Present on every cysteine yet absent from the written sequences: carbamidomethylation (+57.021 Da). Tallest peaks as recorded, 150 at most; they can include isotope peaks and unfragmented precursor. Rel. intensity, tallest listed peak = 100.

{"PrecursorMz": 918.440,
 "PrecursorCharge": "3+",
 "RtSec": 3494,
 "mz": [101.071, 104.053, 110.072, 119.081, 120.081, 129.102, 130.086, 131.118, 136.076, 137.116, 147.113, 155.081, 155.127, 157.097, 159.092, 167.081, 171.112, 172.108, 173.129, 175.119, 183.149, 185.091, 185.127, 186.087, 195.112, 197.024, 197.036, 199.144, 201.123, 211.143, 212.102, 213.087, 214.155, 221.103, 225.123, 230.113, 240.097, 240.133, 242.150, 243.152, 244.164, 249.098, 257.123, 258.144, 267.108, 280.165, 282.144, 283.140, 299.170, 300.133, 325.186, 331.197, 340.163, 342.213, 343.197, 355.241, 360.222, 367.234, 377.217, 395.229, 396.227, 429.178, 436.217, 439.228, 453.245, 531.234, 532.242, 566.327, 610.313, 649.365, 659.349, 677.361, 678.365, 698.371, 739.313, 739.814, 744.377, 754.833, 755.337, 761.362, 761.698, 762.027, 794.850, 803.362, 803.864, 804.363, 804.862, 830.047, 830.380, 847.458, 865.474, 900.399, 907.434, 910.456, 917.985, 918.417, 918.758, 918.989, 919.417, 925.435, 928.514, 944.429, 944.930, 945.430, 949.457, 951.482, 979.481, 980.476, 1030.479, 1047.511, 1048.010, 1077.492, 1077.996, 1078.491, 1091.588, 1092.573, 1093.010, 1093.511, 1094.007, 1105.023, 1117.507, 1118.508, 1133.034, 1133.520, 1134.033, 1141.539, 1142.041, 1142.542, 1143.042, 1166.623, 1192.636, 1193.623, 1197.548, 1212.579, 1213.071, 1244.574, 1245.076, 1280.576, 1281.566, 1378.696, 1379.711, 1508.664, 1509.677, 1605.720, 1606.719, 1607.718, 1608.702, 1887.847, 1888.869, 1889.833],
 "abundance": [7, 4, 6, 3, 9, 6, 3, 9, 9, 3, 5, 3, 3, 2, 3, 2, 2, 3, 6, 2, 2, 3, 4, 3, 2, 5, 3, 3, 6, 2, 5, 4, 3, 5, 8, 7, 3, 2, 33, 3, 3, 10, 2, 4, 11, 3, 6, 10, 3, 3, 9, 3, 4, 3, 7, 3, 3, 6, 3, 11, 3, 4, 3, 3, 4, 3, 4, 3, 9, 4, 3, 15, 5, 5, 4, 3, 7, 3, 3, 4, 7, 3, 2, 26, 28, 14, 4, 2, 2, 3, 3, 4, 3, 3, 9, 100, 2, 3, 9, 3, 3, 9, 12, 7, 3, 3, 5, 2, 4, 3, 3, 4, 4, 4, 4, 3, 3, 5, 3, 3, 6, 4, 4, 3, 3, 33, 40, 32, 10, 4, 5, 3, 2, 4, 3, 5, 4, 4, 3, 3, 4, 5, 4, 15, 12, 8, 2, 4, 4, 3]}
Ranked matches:
#1 LQTQPPSLPGQPPMYSGTFDCFRK as its M+1 isotope: fairly confident
Modified residues: only the fixed ones
Calculated monoisotopic mass: 2751.3149 Da
Bond coverage: 12 of 23
Protein: Mitochondrial carnitine/acylcarnitine carrier protein (SLC25A20, O43772)
Protein's organism: Homo sapiens
Observed mass: 2752.298 Da (M+1 peak)
Order not fixed by the main ion series: L1-Q2, P6-L8, P9-Q11, P13-M14, G17-D20, C21-R23
Peaks accounted for:
imm Q	101.071
imm M	104.053
imm F	120.081
y1-H2O	129.102
y1-NH3	130.086
imm Y	136.076
y1	147.113
a2	214.155
b2-NH3	225.123
b2	242.150
b2 M+1	243.152
int PPS	282.144
int PGQ	283.140
b3-H2O	325.186
b3	343.197
int PPSL	395.229
int LPGQ	396.227
b4-H2O	453.245
y4	610.313
y12++	754.833
y12++ M+1	755.337
y13-NH3++	794.850
y13++	803.362
y13++ M+1	803.864
y13++ M+2	804.363
y13++ M+3	804.862
b8-H2O	847.458
b8	865.474
y16++	944.429
y16++ M+1	944.930
y16++ M+2	945.430
y8	1030.479
y19++	1093.010
y19++ M+1	1093.511
y19++ M+2	1094.007
y9	1117.507
y9 M+1	1118.508
y20-NH3++	1133.034
y20++	1141.539
y20++ M+1	1142.041
y20++ M+2	1142.542
y20++ M+3	1143.042
y10	1280.576
y12	1508.664
y12 M+1	1509.677
y13	1605.720
y13 M+1	1606.719
y13 M+2	1607.718
y16	1887.847

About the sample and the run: The sample material stems from Homo sapiens. Experimental condition: strain: HEK293; material: cells; extract: total proteome; method: SILAC labelling; fraction: 04. Proteolysis was carried out with trypsin. Fragmented by HCD.